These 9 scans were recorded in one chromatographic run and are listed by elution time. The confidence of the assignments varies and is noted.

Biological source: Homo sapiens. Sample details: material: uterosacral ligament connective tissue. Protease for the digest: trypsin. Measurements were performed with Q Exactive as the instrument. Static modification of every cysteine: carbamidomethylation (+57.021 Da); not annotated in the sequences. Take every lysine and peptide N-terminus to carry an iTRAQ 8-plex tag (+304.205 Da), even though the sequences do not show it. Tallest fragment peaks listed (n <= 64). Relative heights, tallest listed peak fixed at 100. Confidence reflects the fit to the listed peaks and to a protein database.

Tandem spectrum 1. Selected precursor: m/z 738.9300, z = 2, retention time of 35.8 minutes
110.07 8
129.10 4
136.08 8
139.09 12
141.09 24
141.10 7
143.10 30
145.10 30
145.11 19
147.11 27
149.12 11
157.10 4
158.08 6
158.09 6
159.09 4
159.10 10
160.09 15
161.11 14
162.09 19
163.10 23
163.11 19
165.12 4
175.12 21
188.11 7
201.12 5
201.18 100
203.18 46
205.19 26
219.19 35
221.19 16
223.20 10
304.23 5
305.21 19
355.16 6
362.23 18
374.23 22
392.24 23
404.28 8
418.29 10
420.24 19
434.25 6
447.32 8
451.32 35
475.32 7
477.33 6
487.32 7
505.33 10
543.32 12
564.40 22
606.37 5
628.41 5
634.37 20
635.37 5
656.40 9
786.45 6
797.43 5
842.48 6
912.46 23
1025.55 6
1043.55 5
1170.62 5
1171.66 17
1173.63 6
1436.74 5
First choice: SLEYDIK with an M+1 precursor - confident, 99%
Formula: C53[13C]14H110N14[15N]2O20
Monoisotopic mass: 1474.8493 Da
Matched intensity: 21%
Peak labels:
- 136.08: imm Y
- 305.21: intact tag
- 392.24: b1
- 451.32: y1
- 477.33: a2
- 487.32: b2-H2O
- 505.33: b2
- 564.40: y2
- 606.37: a3
- 634.37: b3
- 797.43: b4
- 842.48: y4
- 912.46: b5
- 1025.55: b6

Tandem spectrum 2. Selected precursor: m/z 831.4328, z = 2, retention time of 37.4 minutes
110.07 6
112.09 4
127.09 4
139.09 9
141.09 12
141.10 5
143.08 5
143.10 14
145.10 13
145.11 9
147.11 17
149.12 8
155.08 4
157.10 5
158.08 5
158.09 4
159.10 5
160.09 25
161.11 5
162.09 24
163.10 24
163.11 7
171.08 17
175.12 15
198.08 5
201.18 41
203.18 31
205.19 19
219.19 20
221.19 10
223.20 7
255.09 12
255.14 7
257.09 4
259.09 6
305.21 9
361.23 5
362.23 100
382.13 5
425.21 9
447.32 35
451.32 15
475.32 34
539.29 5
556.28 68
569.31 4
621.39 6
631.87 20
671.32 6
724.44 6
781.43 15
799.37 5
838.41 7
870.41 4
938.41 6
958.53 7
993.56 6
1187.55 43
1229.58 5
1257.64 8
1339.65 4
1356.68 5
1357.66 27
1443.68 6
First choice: GIP(ox)GFAGADGGP(ox)GPR - leaning, 70% or something else - doubtful, 30%
Peak labels:
- 112.09: imm R-NH3
- 158.09: y1-NH3
- 175.12: y1
- 255.14: y2-NH3
- 362.23: b1
- 425.21: y4-NH3
- 447.32: a2
- 475.32: b2
- 556.28: y6
- 671.32: y7
- 799.37: y9
- 870.41: y10
- 1187.55: y13

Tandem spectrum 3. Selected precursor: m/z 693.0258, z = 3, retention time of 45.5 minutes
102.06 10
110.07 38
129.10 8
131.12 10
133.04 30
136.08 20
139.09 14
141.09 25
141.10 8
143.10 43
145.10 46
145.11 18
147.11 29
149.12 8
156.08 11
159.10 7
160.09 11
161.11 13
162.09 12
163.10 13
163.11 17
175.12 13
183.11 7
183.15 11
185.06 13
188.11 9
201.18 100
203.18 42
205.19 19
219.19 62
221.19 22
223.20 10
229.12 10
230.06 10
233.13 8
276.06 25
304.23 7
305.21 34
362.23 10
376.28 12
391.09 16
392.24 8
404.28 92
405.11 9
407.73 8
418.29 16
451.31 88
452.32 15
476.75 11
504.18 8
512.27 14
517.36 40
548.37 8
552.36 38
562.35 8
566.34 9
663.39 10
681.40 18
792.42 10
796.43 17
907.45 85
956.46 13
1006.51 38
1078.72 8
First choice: VLCDDVICDETK with an M+2 precursor - confident, 99%
Formula: C73[13C]14H147N21[15N]2O30S2
Monoisotopic mass: 2074.0536 Da
Matched intensity: 40%
Peak labels:
- 102.06: imm E
- 133.04: imm C(cam)
- 305.21: intact tag
- 376.28: a1
- 391.09: int. CDD
- 404.28: b1
- 405.11: int. CDE
- 451.31: y1
- 504.18: int. LCDD
- 517.36: b2
- 552.36: y2
- 663.39: y3-H2O
- 681.40: y3
- 792.42: b4
- 796.43: y4
- 907.45: b5
- 956.46: y5
- 1006.51: b6

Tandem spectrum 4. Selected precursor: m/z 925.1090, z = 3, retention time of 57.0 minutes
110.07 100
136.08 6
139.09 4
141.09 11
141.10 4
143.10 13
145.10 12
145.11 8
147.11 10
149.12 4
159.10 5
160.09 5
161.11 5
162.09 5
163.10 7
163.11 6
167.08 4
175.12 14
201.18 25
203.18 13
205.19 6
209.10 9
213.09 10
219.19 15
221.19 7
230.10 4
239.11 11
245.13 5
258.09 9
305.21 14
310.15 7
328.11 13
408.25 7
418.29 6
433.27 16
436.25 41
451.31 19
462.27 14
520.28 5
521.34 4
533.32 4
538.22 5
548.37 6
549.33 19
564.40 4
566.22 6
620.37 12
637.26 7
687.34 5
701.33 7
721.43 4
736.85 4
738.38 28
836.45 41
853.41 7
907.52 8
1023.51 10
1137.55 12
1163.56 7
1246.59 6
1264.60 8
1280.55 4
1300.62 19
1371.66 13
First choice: MIATDPDDTHAYNVADFESLSR with an M+1 precursor - confident, 99%
Formula: C112[13C]7H182N31[15N]O42S
Monoisotopic mass: 2771.3015 Da
Matched intensity: 62%
Peak labels:
- 110.07: imm H
- 136.08: imm Y
- 175.12: y1
- 209.10: int. HA
- 213.09: int. DP
- 239.11: int. TH
- 245.13: y2-NH3
- 310.15: int. THA
- 328.11: int. DPD
- 408.25: a1
- 436.25: b1
- 462.27: y4
- 521.34: a2
- 549.33: b2
- 566.22: int. PDDTH
- 620.37: b3
- 637.26: int. PDDTHA
- 701.33: b10²⁺
- 721.43: b4
- 736.85: b11²⁺
- 738.38: y6
- 836.45: b5
- 853.41: y7
- 1023.51: y9
- 1137.55: y10
- 1163.56: b8
- 1246.59: b9-H2O
- 1264.60: b9
- 1300.62: y11
- 1371.66: y12

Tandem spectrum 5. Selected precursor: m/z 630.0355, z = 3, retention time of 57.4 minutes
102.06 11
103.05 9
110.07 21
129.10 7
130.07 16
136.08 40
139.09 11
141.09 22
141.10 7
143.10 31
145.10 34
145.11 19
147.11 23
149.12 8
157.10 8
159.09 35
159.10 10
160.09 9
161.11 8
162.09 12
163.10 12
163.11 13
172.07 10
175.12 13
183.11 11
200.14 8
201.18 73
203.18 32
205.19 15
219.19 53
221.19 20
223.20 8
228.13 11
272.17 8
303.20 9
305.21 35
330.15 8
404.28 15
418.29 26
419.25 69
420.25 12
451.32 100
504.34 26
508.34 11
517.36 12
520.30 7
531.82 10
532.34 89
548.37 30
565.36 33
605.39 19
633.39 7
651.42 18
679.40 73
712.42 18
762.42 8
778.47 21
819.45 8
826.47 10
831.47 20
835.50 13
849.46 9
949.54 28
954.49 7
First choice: NLFVGNLNFNK - confident, 99%
Formula: C73[13C]14H138N22[15N]2O22
Monoisotopic mass: 1887.0828 Da
Matched intensity: 37%
Peak labels:
- 305.21: intact tag
- 419.25: b1
- 451.32: y1
- 504.34: a2
- 532.34: b2
- 565.36: y2
- 679.40: b3
- 712.42: y3
- 778.47: b4
- 826.47: y4
- 835.50: b5
- 949.54: b6

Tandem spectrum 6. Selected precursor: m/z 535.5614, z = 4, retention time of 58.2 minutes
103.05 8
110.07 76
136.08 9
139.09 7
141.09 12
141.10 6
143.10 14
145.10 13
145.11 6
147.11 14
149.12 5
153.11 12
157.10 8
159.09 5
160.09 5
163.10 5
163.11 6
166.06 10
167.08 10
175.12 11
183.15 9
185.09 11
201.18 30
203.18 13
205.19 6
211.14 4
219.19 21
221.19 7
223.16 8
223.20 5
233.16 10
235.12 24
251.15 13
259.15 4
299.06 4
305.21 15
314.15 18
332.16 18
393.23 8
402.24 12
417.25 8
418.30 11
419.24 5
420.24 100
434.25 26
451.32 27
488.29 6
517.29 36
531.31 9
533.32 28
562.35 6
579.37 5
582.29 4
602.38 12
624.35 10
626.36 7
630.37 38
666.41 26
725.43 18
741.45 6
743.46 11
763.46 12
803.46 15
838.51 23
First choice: DPILFPSFIHSQK with an M+2 precursor - confident, 99%
Formula: C87[13C]14H157N23[15N]2O25
Monoisotopic mass: 2136.2193 Da
Matched intensity: 53%
Peak labels:
- 110.07: imm H
- 157.10: int. PS-CO
- 167.08: int. PS-H2O
- 183.15: int. PI-CO
- 185.09: int. PS
- 211.14: int. PI
- 223.16: int. IH-CO
- 251.15: int. IH
- 305.21: intact tag
- 314.15: int. FPS-H2O
- 332.16: int. FPS
- 393.23: y4-H2O²⁺
- 402.24: y4²⁺
- 420.24: b1
- 451.32: y1
- 517.29: b2
- 562.35: y2-NH3
- 579.37: y2
- 602.38: a3
- 624.35: y8²⁺
- 630.37: b3
- 666.41: y3
- 743.46: b4
- 803.46: y4

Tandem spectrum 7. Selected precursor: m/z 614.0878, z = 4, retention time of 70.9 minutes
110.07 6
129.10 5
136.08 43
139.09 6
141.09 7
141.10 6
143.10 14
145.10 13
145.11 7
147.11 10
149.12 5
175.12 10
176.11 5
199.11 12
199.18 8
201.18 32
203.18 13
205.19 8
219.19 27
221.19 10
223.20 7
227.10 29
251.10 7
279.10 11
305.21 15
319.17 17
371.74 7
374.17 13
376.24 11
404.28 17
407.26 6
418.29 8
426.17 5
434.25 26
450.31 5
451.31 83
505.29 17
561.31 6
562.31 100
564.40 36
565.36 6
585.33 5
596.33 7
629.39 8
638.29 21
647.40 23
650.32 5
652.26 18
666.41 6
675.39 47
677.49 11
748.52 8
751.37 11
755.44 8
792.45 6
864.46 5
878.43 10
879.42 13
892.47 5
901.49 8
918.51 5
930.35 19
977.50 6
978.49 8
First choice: EAGIPEFYDYDVALIK with an M+2 precursor - confident, 99%
Formula: C101[13C]14H175N23[15N]2O33
Monoisotopic mass: 2450.3195 Da
Matched intensity: 54%
Peak labels:
- 136.08: imm Y
- 199.11: int. PE-CO
- 227.10: int. PE
- 251.10: int. YD-CO
- 279.10: int. YD
- 305.21: intact tag
- 374.17: int. PEF
- 426.17: int. FYD
- 434.25: b1
- 451.31: y1
- 505.29: b2
- 562.31: b3
- 564.40: y2
- 647.40: a4
- 652.26: int. PEFYD
- 675.39: b4
- 677.49: y3
- 748.52: y4
- 901.49: b6

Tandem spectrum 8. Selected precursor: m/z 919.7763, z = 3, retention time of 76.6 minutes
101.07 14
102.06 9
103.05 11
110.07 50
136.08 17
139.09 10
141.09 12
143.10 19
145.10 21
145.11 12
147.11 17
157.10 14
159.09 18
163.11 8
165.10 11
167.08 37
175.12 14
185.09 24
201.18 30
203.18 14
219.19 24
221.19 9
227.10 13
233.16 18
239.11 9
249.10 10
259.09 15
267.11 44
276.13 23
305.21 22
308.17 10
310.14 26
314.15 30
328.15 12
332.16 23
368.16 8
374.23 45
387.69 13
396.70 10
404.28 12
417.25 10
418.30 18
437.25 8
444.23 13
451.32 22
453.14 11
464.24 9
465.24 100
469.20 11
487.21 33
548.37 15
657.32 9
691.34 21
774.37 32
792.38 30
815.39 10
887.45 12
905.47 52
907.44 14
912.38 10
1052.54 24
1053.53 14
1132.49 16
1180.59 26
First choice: GQWGTVCDNLWDLTDASVVCR with an M+1 precursor - tentative, 40% or KGDGGGAGGGGGGGGSGGGGSGGGGGGGSSR - doubtful, 15% or something else - tentative, 45%
Peak labels (best match):
- 101.07: imm Q
- 159.09: imm W
- 175.12: y1
- 691.34: y6
- 907.44: y8

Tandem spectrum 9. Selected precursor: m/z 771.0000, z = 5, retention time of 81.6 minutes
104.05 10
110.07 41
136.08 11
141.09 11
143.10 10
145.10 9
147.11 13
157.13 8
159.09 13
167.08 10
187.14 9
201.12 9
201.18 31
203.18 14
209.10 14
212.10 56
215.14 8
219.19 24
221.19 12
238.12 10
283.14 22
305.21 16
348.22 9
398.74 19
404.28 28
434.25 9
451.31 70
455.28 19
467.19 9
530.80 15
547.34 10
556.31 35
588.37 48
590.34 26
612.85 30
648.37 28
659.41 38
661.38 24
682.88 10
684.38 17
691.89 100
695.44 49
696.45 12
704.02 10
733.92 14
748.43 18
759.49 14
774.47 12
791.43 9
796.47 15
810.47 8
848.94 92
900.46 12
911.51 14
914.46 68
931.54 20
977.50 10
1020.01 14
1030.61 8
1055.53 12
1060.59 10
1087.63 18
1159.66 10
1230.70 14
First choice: unidentified